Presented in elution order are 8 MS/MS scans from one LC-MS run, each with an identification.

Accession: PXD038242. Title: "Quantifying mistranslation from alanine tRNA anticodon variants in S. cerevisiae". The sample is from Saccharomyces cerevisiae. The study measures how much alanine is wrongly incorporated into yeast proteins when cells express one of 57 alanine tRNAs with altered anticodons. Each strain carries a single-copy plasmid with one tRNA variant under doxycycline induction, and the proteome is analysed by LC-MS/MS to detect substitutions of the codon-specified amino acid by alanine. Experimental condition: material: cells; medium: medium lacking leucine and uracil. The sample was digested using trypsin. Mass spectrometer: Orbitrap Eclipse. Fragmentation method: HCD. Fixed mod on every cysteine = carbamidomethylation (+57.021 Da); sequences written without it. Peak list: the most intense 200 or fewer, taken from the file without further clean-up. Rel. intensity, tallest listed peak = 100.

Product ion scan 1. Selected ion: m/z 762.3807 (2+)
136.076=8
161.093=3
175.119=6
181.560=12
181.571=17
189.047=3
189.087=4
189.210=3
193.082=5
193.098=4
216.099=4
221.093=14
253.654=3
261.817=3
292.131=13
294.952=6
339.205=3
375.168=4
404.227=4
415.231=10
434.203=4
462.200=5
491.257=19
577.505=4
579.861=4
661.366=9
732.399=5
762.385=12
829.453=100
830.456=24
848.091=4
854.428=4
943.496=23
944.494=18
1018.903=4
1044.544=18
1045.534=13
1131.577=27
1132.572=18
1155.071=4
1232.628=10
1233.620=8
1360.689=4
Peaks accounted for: y1 +R (175.119), y4 +ASA (404.227), y5 +S (491.257), y6 +K[Acetyl] (661.366), y7 +A (732.399), y8 +P (829.453), y8++ (415.231), y9 +N (943.496), y10 +T (1044.544), y11 +S (1131.577), y12 +T (1232.628), y14 +GA (1360.689), b2 +YG (221.093), b3 +A (292.131), b4-H2O (375.168), b5-H2O (462.200), a2 (193.098), int. TS-CO (161.093), int. TS (189.087), int. TN (216.099), int. PAK[Acetyl] (339.205), immonium Y (136.076), y8 13C (830.456), y9 13C (944.494), y11 13C (1132.572)
Putative peptide: YGATSTNPAK[Acetyl]SASAR
Assignment confidence: secure, 99%
Mass error: +6.1 ppm
Precursor neutral mass: 1522.747 Da
Residues whose order the peaks leave open: A12-A14

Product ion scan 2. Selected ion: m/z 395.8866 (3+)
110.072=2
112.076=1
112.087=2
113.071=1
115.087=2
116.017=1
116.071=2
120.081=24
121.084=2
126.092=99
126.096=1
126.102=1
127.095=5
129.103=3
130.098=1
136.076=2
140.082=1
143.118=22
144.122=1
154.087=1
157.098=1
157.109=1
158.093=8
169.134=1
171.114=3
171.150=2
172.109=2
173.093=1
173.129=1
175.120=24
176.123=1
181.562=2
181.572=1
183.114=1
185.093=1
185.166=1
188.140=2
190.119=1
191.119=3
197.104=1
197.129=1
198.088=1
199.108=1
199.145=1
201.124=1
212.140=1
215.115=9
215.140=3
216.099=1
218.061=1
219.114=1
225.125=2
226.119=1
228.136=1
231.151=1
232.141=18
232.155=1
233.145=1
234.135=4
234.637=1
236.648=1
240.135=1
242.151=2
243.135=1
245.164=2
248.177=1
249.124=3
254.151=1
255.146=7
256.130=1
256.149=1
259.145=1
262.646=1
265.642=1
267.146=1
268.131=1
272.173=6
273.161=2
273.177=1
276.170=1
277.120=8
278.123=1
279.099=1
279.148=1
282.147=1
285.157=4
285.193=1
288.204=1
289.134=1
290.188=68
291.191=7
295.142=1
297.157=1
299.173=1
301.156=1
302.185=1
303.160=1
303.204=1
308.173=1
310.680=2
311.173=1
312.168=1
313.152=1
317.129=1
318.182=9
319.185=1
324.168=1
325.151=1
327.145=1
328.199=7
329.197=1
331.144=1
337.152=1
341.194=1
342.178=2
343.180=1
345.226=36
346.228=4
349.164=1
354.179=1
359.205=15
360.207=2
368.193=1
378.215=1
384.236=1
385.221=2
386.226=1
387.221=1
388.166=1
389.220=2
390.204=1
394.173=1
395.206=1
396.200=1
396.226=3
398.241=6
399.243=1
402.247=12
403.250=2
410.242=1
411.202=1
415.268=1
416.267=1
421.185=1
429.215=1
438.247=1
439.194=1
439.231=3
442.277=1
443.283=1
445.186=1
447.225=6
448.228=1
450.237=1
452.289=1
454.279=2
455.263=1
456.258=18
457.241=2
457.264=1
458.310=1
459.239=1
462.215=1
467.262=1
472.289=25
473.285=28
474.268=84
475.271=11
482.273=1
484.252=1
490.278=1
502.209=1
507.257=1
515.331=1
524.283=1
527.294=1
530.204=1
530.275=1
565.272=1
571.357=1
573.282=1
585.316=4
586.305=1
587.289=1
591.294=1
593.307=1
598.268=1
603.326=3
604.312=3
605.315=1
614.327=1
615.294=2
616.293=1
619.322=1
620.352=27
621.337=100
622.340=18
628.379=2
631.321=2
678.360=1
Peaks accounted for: y1 +R (175.120), y2 +P (272.173), y3 +S (359.205), y4 +I (472.289), y4++ (236.648), y5 +V (571.357), y6 +G (628.379), b2 +LN (228.136), b3 +K[Acetyl] (398.241), b5 +CG (615.294), y1-H2O (157.109), y1-NH3 (158.093), y2-NH3 (255.146), y3-H2O (341.194), y3-NH3 (342.178), y4-H2O (454.279), y4-NH3 (455.263), b5-NH3 (598.268), immonium R-NH3 (112.087), immonium K(ac)-NH3 (126.092), immonium K(ac) (143.118), immonium K(ac)-NH3 13C (127.095), immonium K(ac) 13C (144.122), y1 13C (176.123), y2-NH3 13C (256.149), y2 13C (273.177), y3-NH3 13C (343.180), y3 13C (360.207), b3 13C (399.243), b5 13C (616.293)
Putative peptide: LNK[Acetyl]CGVISPR
Assignment confidence: probable, 85%
Mass error: +3.7 ppm
Precursor neutral mass: 1184.638 Da
Residues whose order the peaks leave open: L1-N2

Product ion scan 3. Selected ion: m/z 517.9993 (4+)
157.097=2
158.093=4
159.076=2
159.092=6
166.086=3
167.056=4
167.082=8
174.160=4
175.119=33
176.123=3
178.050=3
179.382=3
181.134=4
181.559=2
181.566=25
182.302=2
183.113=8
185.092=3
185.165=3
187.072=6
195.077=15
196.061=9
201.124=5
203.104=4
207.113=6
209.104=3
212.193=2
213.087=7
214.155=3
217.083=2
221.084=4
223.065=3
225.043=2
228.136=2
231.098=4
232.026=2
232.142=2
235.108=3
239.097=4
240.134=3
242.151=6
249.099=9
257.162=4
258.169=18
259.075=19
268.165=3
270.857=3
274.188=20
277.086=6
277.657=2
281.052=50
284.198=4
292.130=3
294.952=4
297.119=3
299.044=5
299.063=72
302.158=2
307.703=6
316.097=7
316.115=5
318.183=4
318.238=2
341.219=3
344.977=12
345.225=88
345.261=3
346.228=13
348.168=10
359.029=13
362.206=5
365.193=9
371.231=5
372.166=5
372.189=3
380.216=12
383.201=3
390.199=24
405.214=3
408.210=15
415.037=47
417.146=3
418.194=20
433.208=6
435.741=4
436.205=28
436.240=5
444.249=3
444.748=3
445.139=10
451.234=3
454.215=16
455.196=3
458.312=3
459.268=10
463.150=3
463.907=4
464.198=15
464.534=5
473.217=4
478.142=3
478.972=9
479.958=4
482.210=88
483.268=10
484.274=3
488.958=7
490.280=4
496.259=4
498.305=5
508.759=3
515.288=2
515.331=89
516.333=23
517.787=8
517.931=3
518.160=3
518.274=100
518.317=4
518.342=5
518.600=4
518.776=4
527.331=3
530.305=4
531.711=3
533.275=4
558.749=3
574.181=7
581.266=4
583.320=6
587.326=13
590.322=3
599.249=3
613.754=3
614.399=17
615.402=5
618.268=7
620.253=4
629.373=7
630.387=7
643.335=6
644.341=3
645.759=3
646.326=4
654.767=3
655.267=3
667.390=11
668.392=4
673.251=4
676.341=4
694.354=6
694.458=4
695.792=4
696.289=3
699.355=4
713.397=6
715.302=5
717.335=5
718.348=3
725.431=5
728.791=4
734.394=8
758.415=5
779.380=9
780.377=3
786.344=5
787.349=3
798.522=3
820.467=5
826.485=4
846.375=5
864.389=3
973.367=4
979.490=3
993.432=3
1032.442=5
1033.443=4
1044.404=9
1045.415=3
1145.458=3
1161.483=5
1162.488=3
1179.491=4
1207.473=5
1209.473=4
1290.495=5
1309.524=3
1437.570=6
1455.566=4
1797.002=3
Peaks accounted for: y1 +R (175.119), y2 +V (274.188), y3 +A (345.225), y4 +K[Acetyl] (515.331), y4++ (258.169), y5 +V (614.399), y5++ (307.703), b2 +EM[Oxidation] (277.086), b4 +GE (463.150), b9++ (531.711), b12 +YTE (1455.566), y1-NH3 (158.093), y2-NH3 (257.162), y4-NH3 (498.305), y6-H2O (725.431), y7-H2O (826.485), b2-CH4SO (213.087), b2-H2O (259.075), b3-H2O (316.097), b4-H2O (445.139), b5-H2O (574.181), b6-H2O (673.251), b8-H2O (973.367), b9-H2O (1044.404), b10-CH4SO (1161.483), b10-H2O (1207.473), b11-H2O++ (654.767), b12-H2O (1437.570), int. GEE (316.115), int. VK[Acetyl]A (341.219), int. YHA (372.166), int. HAYT (473.217), y1 13C (176.123), y3 13C (346.228), y4 13C (516.333), y5 13C (615.402), b11-H2O++ 13C (655.267), b9-H2O 13C (1045.415), b10-CH4SO 13C (1162.488)
Putative peptide: EM[Oxidation]GEEVYHAYTEVK[Acetyl]AVR
Assignment confidence: probable, 90%
Mass error: +5.3 ppm
Precursor neutral mass: 2067.968 Da
Residues whose order the peaks leave open: E1-M2, G3-E4, E5-A9, Y10-E12
Probably co-isolated: HQVDTIVEGIGLNR, charge 3, m/z 517.62; its peaks: b3 (365.193), y4 (459.268), b5 (581.266), y6 (629.373), b6 (694.354), y7 (758.415), b9 (979.490)

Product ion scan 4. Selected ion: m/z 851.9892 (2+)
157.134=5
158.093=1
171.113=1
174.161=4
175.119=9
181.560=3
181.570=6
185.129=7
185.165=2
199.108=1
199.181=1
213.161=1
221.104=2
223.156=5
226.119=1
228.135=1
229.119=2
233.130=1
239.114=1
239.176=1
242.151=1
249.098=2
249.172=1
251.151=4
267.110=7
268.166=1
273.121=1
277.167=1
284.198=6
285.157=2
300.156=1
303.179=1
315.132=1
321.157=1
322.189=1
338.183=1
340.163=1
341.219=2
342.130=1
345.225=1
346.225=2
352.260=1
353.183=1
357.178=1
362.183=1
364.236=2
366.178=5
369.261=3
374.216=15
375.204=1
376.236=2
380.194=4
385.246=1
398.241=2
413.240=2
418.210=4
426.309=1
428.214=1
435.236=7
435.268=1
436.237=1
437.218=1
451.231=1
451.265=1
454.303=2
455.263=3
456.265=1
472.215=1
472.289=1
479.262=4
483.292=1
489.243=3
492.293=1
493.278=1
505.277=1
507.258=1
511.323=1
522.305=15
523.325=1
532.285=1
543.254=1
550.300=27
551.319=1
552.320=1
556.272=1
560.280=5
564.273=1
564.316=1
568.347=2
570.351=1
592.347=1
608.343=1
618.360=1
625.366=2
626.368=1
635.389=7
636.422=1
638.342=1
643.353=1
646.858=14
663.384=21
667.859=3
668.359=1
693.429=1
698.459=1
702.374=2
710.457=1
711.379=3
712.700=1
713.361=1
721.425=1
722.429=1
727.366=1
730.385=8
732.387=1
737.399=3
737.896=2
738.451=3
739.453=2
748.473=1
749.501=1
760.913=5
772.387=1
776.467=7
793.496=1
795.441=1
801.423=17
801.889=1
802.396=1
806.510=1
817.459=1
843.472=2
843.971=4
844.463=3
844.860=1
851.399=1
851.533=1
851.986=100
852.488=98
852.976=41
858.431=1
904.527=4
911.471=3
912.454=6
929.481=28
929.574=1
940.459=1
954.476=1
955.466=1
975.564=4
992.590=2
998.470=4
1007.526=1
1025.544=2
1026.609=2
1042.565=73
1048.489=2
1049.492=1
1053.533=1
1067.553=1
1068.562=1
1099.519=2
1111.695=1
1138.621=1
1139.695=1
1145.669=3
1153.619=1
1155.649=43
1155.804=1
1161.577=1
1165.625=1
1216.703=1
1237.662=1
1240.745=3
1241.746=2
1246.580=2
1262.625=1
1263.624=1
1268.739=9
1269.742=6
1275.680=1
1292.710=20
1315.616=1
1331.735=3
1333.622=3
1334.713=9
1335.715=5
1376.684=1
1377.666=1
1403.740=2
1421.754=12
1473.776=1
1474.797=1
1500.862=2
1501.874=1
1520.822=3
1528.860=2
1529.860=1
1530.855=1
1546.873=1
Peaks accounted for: y1 +R (175.119), y2 +Y (338.183), y3 +P (435.236), y4 +E (564.273), y7 +YNL (954.476), y8 +I (1067.553), y9 +K[Acetyl] (1237.662), y10 +P (1334.713), y10++ (667.859), y12++ +VR (795.441), b2 +IV (213.161), b3 +R (369.261), b5 +PK[Acetyl] (636.422), b6 +I (749.501), b8 +YN (1026.609), b9 +L (1139.695), b9++ (570.351), b10 +E (1268.739), b12 +PY (1528.860), y1-NH3 (158.093), y2-NH3 (321.157), y3-NH3 (418.210), y11-NH3 (1473.776), y11-NH3++ (737.399), a2 (185.165), a9 (1111.695), a10 (1240.745), a12 (1500.862), p-NH3++ (843.472), p++ (851.986), y3 13C (436.237), y10++ 13C (668.359), y11-NH3++ 13C (737.896), p++ 13C (852.488), y8 13C (1068.562), a10 13C (1241.746), b10 13C (1269.742), y10 13C (1335.715), a12 13C (1501.874), b12 13C (1529.860), b12 13C2 (1530.855)
Putative peptide: IVRPK[Acetyl]IYNLEPYR
Assignment confidence: probable, 90%
Mass error: +4.2 ppm
Precursor neutral mass: 1701.964 Da
Residues whose order the peaks leave open: Y7-N8

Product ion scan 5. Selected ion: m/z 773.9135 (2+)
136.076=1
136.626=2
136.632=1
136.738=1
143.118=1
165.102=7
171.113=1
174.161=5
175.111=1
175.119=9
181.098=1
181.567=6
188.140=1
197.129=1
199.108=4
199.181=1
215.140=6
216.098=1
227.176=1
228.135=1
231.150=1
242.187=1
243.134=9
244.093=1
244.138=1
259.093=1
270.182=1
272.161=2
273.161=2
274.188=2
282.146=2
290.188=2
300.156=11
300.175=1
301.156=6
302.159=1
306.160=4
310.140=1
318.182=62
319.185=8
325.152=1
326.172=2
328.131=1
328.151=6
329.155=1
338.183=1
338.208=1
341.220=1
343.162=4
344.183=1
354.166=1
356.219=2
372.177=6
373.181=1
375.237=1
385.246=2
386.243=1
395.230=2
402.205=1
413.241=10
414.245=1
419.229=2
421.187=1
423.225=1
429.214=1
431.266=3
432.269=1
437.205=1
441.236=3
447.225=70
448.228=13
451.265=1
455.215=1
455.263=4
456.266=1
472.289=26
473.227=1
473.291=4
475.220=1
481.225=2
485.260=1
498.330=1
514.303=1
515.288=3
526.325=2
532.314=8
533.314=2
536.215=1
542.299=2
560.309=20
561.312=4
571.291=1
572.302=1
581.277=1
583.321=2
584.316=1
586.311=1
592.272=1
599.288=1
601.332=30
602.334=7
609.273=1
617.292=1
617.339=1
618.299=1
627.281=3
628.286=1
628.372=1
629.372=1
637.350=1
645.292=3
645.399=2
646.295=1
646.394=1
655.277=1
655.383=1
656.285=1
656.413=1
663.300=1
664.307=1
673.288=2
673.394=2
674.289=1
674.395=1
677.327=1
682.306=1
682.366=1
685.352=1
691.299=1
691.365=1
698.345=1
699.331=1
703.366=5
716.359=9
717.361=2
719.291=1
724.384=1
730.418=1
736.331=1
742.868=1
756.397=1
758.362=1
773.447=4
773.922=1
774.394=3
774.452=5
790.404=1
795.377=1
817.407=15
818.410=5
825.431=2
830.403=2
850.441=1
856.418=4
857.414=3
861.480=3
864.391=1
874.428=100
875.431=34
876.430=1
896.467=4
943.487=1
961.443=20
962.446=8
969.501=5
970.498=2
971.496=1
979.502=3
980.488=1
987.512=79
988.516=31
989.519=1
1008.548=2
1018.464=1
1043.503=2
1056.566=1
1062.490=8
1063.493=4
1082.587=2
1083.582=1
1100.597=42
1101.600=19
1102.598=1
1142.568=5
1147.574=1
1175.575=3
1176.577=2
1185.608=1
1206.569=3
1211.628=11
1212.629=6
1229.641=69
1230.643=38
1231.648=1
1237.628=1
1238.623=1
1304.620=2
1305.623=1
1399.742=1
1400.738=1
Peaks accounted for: y1 +R (175.119), y2 +V (274.188), y3 +T (375.237), y4 +P (472.289), y5 +E (601.332), y6 +D (716.359), y7 +T (817.407), y8 +G (874.428), y9 +L (987.512), y10 +I (1100.597), y11 +E (1229.641), y12 +K[Acetyl] (1399.742), b2 +FK[Acetyl] (318.182), b3 +E (447.225), b4 +I (560.309), b5 +L (673.394), b6 +G (730.418), y4-NH3 (455.263), y5-H2O (583.321), y6-H2O (698.345), y6-NH3 (699.331), y8-H2O (856.418), y9-H2O (969.501), y10-H2O (1082.587), y11-H2O (1211.628), y12-H2O++ (691.365), b2-NH3 (301.156), b3-H2O (429.214), b4-H2O (542.299), b5-H2O (655.383), a2 (290.188), a3 (419.229), a4 (532.314), a5 (645.399), int. LG (171.113), int. PT-H2O (181.098), int. PT (199.108), int. IL-CO (199.181), int. EI-CO (215.140), int. IL (227.176), int. EI (243.134), int. LGT (272.161), int. K[Acetyl]E-H2O (282.146), int. K[Acetyl]E (300.156), int. EPT-H2O (310.140), int. EPT (328.151), int. EIL-H2O (338.208), int. EIL (356.219), int. ILGT (385.246), int. K[Acetyl]EI-H2O (395.230), int. K[Acetyl]EI (413.241), int. K[Acetyl]EIL (526.325), immonium K(ac) (143.118), int. EI 13C (244.138), b2-NH3 13C (302.159), b2 13C (319.185), int. EPT 13C (329.155), int. K[Acetyl]EI 13C (414.245), b3 13C (448.228), y4-NH3 13C (456.266), y4 13C (473.291), a4 13C (533.314), b4 13C (561.312), y5 13C (602.334), b5 13C (674.395), y6 13C (717.361), y7 13C (818.410), y8 13C (875.431), y8 13C2 (876.430), y9-H2O 13C (970.498), y9-H2O 13C2 (971.496), y9 13C (988.516), y9 13C2 (989.519), y10-H2O 13C (1083.582), y10 13C (1101.600), y10 13C2 (1102.598), y11-H2O 13C (1212.629), y11 13C (1230.643), y11 13C2 (1231.648), y12 13C (1400.738)
Putative peptide: FK[Acetyl]EILGTDEPTVR
Assignment confidence: secure, 99%
Mass error: +5.5 ppm
Precursor neutral mass: 1545.812 Da
Residues whose order the peaks leave open: none

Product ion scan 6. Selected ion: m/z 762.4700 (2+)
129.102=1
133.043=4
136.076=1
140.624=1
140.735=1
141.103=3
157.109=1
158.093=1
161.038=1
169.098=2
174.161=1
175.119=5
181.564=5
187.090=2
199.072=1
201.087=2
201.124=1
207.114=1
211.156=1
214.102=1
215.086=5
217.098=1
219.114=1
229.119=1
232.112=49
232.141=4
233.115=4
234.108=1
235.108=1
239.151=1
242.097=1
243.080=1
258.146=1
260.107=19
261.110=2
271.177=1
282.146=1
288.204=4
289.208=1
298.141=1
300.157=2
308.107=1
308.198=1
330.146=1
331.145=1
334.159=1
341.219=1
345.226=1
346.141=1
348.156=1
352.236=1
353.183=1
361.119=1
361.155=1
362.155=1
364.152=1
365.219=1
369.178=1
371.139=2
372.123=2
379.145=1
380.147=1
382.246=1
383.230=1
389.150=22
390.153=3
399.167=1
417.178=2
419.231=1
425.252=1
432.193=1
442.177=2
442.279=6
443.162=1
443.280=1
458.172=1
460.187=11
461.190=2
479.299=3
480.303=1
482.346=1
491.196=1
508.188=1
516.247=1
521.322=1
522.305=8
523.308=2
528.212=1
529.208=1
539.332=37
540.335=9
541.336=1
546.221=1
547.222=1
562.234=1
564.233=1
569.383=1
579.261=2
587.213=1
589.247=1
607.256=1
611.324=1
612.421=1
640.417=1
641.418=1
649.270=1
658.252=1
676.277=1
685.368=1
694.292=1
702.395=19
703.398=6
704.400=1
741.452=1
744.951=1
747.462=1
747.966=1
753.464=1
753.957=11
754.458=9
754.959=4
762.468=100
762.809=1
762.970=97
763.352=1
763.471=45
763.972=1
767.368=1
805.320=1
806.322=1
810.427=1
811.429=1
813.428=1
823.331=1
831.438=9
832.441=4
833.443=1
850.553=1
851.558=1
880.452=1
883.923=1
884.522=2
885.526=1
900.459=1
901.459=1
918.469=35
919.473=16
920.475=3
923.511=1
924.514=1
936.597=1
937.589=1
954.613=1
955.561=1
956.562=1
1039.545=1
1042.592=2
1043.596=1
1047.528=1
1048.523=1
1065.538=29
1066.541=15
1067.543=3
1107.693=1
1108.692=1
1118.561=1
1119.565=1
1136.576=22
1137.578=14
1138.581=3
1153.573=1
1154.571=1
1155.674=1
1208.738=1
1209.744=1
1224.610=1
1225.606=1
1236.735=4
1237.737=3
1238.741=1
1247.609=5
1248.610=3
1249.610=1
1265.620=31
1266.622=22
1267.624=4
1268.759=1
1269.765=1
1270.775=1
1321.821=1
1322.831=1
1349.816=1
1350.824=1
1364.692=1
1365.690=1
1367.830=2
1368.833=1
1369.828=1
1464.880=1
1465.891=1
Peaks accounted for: y1 +R (175.119), y2 +L (288.204), y7 (884.522), y8 +A (955.561), y9 +S (1042.592), y10 +L (1155.674), y11 +L (1268.759), y12 +V (1367.830), b4 (482.346), b5 +S (569.383), b6 +A (640.417), b8 +PL (850.553), b9 +S (937.589), b10 +K[Acetyl] (1107.693), b11 +E (1236.735), b12 +L (1349.816), y1-H2O (157.109), y1-NH3 (158.093), y2-NH3 (271.177), b2-NH3 (239.151), b3-NH3 (352.236), a6 (612.421), a11 (1208.738), a12 (1321.821), p-H2O++ (753.464), p-NH3++ (753.957), p++ (762.468), y2 13C (289.208), b6 13C (641.418), p-NH3++ 13C (754.458), p-NH3++ 13C2 (754.959), p++ 13C (762.970), p++ 13C2 (763.471), p++ 13C3 (763.972), b8 13C (851.558), y7 13C (885.526), y8 13C (956.562), y9 13C (1043.596), b10 13C (1108.692), a11 13C (1209.744), b11 13C (1237.737), b11 13C2 (1238.741), y11 13C (1269.765), y11 13C2 (1270.775), a12 13C (1322.831), b12 13C (1350.824), y12 13C (1368.833), y12 13C2 (1369.828)
Putative peptide: RVLLSAPLSK[Acetyl]ELR
Assignment confidence: probable, 90%
Mass error: +3.9 ppm
Precursor neutral mass: 1522.925 Da
Residues whose order the peaks leave open: P7-L8

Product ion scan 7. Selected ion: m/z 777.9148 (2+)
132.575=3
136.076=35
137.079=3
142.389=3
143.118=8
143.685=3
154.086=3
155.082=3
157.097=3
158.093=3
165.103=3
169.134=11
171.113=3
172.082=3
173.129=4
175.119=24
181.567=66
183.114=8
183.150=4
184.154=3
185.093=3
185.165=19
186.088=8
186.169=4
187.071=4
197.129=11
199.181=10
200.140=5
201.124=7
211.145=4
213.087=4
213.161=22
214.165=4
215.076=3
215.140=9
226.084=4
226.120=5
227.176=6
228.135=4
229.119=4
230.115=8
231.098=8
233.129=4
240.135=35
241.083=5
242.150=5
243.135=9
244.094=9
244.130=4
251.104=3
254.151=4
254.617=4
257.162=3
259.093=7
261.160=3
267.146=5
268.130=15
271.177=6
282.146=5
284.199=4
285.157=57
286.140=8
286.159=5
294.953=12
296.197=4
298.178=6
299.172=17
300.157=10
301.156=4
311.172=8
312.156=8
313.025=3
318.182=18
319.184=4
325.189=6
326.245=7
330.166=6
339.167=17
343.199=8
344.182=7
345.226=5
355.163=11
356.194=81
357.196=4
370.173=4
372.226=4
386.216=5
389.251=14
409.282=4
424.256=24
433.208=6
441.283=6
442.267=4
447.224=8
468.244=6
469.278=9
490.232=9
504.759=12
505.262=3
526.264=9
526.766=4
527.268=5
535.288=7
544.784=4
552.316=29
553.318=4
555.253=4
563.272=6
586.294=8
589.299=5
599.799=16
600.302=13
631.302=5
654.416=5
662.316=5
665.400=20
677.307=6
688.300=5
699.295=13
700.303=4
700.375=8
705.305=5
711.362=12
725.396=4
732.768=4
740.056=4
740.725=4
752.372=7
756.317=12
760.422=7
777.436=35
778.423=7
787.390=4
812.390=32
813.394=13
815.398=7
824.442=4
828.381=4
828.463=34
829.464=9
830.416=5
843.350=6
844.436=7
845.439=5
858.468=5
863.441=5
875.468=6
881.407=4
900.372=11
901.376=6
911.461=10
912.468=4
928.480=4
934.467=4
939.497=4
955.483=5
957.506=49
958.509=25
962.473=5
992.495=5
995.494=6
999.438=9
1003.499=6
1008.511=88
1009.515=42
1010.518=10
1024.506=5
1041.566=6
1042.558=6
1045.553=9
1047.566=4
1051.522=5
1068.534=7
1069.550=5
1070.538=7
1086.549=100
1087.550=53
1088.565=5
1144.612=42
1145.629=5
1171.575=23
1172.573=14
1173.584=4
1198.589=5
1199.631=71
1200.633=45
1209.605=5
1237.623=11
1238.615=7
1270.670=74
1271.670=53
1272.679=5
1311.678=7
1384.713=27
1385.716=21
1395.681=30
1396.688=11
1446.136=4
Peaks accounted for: y1 +R (175.119), y3 +TL (389.251), y4 +Y (552.316), y5 +I (665.400), y6 +Y (828.463), y7 +E (957.506), y8 +E (1086.549), y9 +L (1199.631), y10 +A (1270.670), y11 +N (1384.713), b2 +K[Acetyl]N (285.157), b3 +A (356.194), b4 +L (469.278), y1-NH3 (158.093), y2-NH3 (271.177), y3-NH3 (372.226), y4-NH3 (535.288), y7-H2O (939.497), y8-H2O (1068.534), b2-H2O (267.146), b2-NH3 (268.130), b3-NH3 (339.167), a1 (143.118), a2 (257.162), a4 (441.283), int. NA (186.088), int. TL-H2O (197.129), int. TL (215.140), int. EE-CO (231.098), int. EE-H2O (241.083), int. LE (243.135), int. EE (259.093), int. NAL (299.172), immonium Y (136.076), immonium Y 13C (137.079), b2 13C (286.159), b3 13C (357.196), y4 13C (553.318), y6 13C (829.464), y7 13C (958.509), y8 13C (1087.550), y9 13C (1200.633), y10 13C (1271.670), y10 13C2 (1272.679), y11 13C (1385.716)
Putative peptide: K[Acetyl]NALEEYIYTLR
Assignment confidence: secure, 99%
Mass error: +3.9 ppm
Precursor neutral mass: 1553.815 Da
Residues whose order the peaks leave open: T10-L11

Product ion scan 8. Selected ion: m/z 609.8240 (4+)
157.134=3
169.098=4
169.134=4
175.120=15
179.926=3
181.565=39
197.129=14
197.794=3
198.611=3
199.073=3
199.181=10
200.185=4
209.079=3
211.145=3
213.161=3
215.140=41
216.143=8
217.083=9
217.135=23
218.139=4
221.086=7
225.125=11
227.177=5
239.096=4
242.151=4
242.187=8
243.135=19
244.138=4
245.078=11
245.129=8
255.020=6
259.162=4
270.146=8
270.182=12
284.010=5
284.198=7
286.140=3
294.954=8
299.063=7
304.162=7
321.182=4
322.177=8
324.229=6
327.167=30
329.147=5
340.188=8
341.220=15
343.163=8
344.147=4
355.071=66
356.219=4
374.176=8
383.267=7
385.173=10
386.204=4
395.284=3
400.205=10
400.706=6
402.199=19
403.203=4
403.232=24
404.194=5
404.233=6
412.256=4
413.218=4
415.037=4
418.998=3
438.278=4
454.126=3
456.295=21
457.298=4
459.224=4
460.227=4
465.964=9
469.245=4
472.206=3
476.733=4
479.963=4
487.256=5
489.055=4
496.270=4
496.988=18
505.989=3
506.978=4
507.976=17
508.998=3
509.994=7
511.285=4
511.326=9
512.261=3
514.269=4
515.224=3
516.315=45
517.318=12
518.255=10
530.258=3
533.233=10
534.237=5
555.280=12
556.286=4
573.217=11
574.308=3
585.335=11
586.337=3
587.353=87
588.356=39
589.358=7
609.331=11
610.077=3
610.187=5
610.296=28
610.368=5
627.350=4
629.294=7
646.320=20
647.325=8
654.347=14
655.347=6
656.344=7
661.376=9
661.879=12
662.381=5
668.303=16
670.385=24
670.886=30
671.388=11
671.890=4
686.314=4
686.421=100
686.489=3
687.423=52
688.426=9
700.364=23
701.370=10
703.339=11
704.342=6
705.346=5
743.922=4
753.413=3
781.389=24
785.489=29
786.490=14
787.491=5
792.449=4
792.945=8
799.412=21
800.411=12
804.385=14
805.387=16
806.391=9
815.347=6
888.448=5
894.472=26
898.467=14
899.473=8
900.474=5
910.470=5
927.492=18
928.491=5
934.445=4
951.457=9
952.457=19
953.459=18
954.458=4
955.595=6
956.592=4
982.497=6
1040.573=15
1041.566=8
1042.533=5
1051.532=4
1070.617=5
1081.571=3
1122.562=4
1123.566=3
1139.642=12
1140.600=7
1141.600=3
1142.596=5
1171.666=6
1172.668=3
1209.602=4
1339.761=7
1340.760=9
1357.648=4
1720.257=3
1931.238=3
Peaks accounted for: y1 +R (175.120), y4 +PAL (456.295), y5 +E (585.335), y6 +D (700.364), y8 +QV (927.492), y9 +I (1040.573), y10 +V (1139.642), b2 +DE (245.078), b3 +V (344.147), b5 +ND (573.217), b7 +LE (815.347), y8-NH3 (910.470), a2 (217.083), y4 13C (457.298), y5 13C (586.337), y6 13C (701.370), y8 13C (928.491)
Putative peptide: DEVNDLEAAGIK[Acetyl]VIQVDEPALR
Assignment confidence: probable, 90%
Mass error: +5.1 ppm
Precursor neutral mass: 2435.267 Da
Residues whose order the peaks leave open: D1-E2, N4-D5, L6-E7, A8-K12, Q15-V16, P19-L21